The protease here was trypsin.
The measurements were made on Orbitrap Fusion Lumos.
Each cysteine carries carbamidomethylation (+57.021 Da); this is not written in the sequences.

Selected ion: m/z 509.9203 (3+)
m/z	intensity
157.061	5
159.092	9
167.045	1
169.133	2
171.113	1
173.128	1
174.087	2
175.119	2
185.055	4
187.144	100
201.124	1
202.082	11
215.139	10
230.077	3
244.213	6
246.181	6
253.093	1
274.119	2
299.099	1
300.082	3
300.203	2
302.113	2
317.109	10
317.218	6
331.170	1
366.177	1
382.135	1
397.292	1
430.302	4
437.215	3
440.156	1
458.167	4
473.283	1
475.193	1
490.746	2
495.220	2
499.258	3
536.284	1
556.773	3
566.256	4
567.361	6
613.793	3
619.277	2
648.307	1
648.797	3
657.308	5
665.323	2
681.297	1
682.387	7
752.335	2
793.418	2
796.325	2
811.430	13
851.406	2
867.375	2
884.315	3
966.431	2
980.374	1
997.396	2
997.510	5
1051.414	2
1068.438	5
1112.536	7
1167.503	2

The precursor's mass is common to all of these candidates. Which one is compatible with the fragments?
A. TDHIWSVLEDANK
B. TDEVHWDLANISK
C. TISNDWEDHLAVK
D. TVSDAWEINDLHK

C

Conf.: 99%
What each peak is: 159.092 = Imm-W, 171.113 = int AV, 173.128 = int IS-28, 174.087 = int SN-28, 187.144 = a2, 201.124 = int IS, 202.082 = int SN, 215.139 = b2, 230.077 = int ND, 246.181 = y2, 253.093 = int DH, 274.119 = int DW-28, 299.099 = int SND-18, 302.113 = int DW, 317.109 = int SND, 317.218 = y3, 366.177 = int DHL, 382.135 = int EDH, 430.302 = y4, 437.215 = int DHLA, 490.746 = y8-17^2, 495.220 = int EDHL, 499.258 = y8^2, 556.773 = y9^2, 567.361 = y5, 613.793 = y10^2, 648.307 = y11-18^2, 648.797 = y11-17^2, 657.308 = y11^2, 682.387 = y6, 793.418 = y7-18, 811.430 = y7, 997.510 = y8, 1112.536 = y9